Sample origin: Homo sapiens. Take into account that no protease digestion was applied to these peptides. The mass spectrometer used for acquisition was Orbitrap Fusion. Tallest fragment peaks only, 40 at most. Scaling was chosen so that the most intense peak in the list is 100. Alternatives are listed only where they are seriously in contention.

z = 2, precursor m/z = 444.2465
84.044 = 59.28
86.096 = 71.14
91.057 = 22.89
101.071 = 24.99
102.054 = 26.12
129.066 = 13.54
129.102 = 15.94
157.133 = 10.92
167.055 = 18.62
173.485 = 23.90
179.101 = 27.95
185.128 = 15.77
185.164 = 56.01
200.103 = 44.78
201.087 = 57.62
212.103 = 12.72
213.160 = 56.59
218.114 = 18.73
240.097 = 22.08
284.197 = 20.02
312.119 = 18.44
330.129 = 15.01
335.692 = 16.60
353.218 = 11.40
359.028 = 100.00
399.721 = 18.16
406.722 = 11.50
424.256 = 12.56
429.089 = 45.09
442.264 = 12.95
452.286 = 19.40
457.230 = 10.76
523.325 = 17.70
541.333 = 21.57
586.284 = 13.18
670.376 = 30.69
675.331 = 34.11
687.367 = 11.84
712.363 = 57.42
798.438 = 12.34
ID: VLAASVEQA [almost certain, 99%]
PTMs: none
Chemical formula: C38H66N10O14
Monoisotopic mass: 886.4760 Da
Precursor mass error: +2.8 ppm
Explained intensity: 57%
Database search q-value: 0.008
Neutral mass: 886.478 Da
Order taken from the database: V1-L2, A4-S5
Assignments:
84.044 E-H2O immonium
86.096 L/I immonium
101.071 Q immonium
102.054 E immonium
157.133 int LA-CO
185.128 int LA
185.164 a2
200.103 y2-H2O
201.087 y2-NH3
213.160 b2
218.114 y2
284.197 b3
330.129 y3-NH3
424.256 b5-H2O
442.264 b5
523.325 b6-H2O
541.333 b6
586.284 y6-H2O
670.376 b7
675.331 y7
798.438 b8